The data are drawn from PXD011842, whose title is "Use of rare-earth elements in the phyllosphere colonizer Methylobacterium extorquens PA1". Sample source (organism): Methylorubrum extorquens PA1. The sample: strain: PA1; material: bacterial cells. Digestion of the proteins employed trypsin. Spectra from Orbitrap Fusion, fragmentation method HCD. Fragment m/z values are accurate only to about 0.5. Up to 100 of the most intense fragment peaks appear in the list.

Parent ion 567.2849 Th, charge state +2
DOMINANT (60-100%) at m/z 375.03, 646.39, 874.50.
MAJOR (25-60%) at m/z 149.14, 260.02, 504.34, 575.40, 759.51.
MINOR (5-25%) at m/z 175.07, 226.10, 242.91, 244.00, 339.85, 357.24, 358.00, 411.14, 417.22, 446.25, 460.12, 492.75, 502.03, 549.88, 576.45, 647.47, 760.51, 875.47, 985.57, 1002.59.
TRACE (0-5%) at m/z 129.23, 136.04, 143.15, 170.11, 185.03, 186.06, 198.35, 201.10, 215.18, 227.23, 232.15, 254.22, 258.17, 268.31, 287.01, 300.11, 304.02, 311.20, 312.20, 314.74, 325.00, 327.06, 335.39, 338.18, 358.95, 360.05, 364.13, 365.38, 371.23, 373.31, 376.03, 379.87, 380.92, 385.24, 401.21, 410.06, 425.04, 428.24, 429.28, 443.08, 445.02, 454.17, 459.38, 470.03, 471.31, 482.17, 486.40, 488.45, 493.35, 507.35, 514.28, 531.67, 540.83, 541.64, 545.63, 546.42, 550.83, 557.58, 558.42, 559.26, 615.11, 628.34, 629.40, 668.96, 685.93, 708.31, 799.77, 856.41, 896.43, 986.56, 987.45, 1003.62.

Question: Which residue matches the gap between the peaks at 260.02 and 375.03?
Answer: Difference 115.01, in line with aspartate (D) (residue mass 115.03).

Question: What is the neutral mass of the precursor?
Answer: 1132.555 Da, found by subtracting 1.00728 from the m/z and multiplying the difference by 2.

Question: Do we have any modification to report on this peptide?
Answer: No modification to report.

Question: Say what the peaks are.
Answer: y1 = 175.07 | a2 = 232.15 | b2 = 260.02 | b3-18 = 357.24 | b3 = 375.03 | b3 isotope = 376.03 | y3 = 417.22 | a4 = 460.12 | y9-18^2+ = 492.75 | y4 = 504.34 | y5 = 575.40 | y5 isotope = 576.45 | y6 = 646.39 | y6 isotope = 647.47 | y7 = 759.51 | y7 isotope = 760.51 | y8-18 = 856.41 | y8 = 874.50 | y8 isotope = 875.47 | y9-17 = 985.57 | y9-17 isotope = 986.56 | y9 = 1002.59 | y9 isotope = 1003.62

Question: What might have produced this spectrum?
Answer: MQDIAASLER
How sure: 0.99

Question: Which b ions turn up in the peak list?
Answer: b2 and b3.

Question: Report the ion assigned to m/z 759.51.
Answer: You are looking at y7 at m/z 759.51, which corresponds to the last 7 residues (IAASLER), charge 1+.

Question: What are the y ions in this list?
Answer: y1, y3, y4, y5, y6, y7, y8 and y9.